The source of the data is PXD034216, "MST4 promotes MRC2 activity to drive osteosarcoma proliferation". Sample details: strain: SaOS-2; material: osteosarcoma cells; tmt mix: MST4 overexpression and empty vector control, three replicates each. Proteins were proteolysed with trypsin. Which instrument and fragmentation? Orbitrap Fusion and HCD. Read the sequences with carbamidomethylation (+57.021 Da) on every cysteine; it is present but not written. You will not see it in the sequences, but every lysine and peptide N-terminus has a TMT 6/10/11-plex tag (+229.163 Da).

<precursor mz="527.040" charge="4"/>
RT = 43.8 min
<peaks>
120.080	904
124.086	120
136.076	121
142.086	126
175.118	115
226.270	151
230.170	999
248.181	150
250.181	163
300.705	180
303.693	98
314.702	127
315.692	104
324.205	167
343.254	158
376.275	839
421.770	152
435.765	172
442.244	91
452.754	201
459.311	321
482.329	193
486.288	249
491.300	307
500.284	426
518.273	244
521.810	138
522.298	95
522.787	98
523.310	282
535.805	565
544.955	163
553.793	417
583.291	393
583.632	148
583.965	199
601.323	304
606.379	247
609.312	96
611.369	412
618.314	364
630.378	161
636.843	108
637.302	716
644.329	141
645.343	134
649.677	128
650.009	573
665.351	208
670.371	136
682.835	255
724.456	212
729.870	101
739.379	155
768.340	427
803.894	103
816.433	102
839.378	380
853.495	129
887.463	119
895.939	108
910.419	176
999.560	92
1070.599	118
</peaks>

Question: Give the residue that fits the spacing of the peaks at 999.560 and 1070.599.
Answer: The two peaks differ by 71.039; this matches alanine (A), residue mass 71.037.

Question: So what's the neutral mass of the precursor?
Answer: Evaluating 4 × (m/z − 1.00728) gives 2104.131 Da.

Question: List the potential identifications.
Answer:
#1 IRELEEAMAGERDK, confident, 99%

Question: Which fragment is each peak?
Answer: intact tag 230.170; b2^2 250.181; b3^2 314.702; y3-NH3^2 315.692; y3^2 324.205; b1 343.254; y1 376.275; b5^2 435.765; y6^2 452.754; b2-NH3 482.329; y2 491.300; b6^2 500.284; y7^2 518.273; precursor-NH3^4 522.787; b7^2 535.805; y8^2 553.793; b8^2 601.323; y9-H2O^2 609.312; b3-NH3 611.369; y9^2 618.314; y3-NH3 630.378; b9^2 636.843; b10^2 665.351; y10^2 682.835; b4-NH3 724.456; b11^2 729.870; y11^2 739.379; y12^2 803.894; y5-NH3 816.433; b5-NH3 853.495; y6-NH3 887.463; b6 999.560; b7 1070.599

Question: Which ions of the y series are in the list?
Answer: y1, y2, y3, y6, y7, y8, y9, y10, y11 and y12.

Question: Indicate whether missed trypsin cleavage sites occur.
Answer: Missed cleavage count: 2; located after R2 and R12.

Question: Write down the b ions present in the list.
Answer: b1, b2, b3, b5, b6, b7, b8, b9, b10 and b11.